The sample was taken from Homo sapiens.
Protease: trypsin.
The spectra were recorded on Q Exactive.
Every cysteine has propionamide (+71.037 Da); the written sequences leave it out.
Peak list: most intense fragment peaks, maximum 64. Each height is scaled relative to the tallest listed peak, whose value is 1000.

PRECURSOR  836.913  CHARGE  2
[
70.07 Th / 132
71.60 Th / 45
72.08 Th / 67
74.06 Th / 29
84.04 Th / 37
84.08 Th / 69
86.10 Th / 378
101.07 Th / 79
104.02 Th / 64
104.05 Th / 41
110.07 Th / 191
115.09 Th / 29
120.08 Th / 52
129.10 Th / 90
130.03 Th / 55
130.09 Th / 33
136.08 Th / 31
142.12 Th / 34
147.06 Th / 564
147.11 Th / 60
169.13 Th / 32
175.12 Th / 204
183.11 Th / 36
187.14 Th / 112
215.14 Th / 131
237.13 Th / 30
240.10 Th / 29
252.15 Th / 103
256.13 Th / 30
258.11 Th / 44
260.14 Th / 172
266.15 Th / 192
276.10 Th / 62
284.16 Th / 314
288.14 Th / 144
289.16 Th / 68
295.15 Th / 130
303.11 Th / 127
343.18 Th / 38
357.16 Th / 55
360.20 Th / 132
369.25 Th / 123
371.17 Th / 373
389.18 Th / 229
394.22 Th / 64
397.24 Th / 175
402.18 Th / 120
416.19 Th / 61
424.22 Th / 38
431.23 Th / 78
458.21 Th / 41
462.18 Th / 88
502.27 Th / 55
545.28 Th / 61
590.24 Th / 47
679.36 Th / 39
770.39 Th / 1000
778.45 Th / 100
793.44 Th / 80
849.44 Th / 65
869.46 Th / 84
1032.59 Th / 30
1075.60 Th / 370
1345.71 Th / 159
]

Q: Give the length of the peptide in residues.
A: 14 residues long.

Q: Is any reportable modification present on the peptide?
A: Nope.

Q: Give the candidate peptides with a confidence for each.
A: ITCLCQVPQNAANR
Probability: 0.99

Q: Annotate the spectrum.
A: 175.12 (y1); 289.16 (y2); 360.20 (y3); 431.23 (y4); 545.28 (y5); 770.39 (y7); 869.46 (y8); 215.14 (b2); 389.18 (b3); 502.27 (b4); 371.17 (b3-H2O); 187.14 (a2); 260.14 (CL-CO internal); 276.10 (TC internal); 288.14 (CL internal); 303.11 (CQ internal); 402.18 (CQV internal); 416.19 (LCQ internal); 462.18 (CLC internal); 590.24 (CLCQ internal); 70.07 (immonium P); 72.08 (immonium V); 74.06 (immonium T); 84.04 (immonium Q-NH3); 86.10 (immonium L/I); 101.07 (immonium Q)

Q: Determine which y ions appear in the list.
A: y1, y2, y3, y4, y5, y7 and y8.